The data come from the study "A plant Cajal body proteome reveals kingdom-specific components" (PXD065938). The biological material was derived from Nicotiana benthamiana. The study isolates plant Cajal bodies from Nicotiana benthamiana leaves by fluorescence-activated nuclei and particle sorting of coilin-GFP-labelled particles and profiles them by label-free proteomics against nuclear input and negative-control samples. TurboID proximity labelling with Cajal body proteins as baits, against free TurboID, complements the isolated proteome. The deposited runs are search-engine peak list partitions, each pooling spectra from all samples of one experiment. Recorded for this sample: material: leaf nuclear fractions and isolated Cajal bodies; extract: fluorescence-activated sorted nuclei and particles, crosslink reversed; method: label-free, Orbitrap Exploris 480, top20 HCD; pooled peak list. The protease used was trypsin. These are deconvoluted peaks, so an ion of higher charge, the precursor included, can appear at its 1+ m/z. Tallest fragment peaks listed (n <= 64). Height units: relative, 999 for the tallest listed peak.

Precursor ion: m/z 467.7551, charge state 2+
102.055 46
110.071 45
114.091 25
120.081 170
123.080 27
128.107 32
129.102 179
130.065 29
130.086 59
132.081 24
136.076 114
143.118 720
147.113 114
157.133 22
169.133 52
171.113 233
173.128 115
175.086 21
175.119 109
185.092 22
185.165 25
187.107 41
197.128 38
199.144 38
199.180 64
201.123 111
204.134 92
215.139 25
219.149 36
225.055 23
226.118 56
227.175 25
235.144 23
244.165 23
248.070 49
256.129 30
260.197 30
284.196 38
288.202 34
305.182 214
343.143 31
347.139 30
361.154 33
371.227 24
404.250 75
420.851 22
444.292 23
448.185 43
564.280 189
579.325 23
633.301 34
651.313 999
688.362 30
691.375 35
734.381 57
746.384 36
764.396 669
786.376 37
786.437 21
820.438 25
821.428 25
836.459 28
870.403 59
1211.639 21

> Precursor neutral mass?
(m/z − 1.00728) × 2 = 933.496 Da.

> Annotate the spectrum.
y1 +K at 147.113 | y2 +G at 204.134 | y3 +T at 305.182 | y4 +V at 404.250 | y5 +C[Carbamidomethyl] at 564.280 | y6 +S at 651.313 | y7 +I at 764.396 | b2 +GL at 171.113 | b3 +I at 284.196 | b4 +S at 371.227 | y1-H2O at 129.102 | y1-NH3 at 130.086 | y2-NH3 at 187.107 | y6-H2O at 633.301 | y7-H2O at 746.384 | a2 at 143.118 | internal IS-CO at 173.128 | internal LI-CO at 199.180 | internal IS at 201.123 | internal LI at 227.175 | internal SC[Carbamidomethyl] at 248.070 | internal ISC[Carbamidomethyl]-H2O at 343.143 | internal SC[Carbamidomethyl]V at 347.139 | internal ISC[Carbamidomethyl] at 361.154 | internal SC[Carbamidomethyl]VT at 448.185

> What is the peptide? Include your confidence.
GLISC[Carbamidomethyl]VTGK
Confidence: 99%
Alternatives: n/a

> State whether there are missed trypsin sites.
Count: 0.

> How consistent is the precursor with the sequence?
Against the calculated m/z of 467.7550, the error is +0.3 ppm.